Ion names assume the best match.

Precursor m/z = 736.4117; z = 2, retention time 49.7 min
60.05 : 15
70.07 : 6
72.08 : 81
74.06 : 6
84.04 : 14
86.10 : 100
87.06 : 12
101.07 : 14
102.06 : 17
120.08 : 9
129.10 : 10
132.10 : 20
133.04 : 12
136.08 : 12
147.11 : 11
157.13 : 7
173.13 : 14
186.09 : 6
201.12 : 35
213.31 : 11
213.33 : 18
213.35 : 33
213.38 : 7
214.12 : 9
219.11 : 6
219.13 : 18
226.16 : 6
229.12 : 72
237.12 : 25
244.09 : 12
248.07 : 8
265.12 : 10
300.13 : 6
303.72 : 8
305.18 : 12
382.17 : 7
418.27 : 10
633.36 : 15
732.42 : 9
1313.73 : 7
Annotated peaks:
147.11  y1 +K
305.18  y3 +GT
418.27  y4 +L
633.36  y6 +SQ
732.42  y7 +V
229.12  b2 +VE
129.10  y1-H2O
201.12  a2
186.09  int(GQ)
214.12  int(VN)
300.13  int(NGQ)
60.05  Imm-S
72.08  Imm-V
74.06  Imm-T
84.04  Imm-E-H2O
86.10  Imm-L/I
87.06  Imm-N
101.07  Imm-Q
102.06  Imm-E
Ranking:
1) VEVNGQIVSQLGTK (90%)
PTMs: none | Molecular formula: C63H110N18O22 | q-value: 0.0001 | Stretches of unproven order: V1-E2, V3-I7, S9-Q10, G12-T13

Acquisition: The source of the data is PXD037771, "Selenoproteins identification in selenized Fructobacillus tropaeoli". The sample was sourced from Fructobacillus tropaeoli. Experimental condition: strain: CRL 2034; material: cell-free extract; medium: MRSf; time: 24 h growth; extract: size-exclusion chromatography selenium peak fraction, trypsin digest. Proteins were cut into peptides with trypsin. MS2 spectra: HCD, acquired on Q Exactive HF.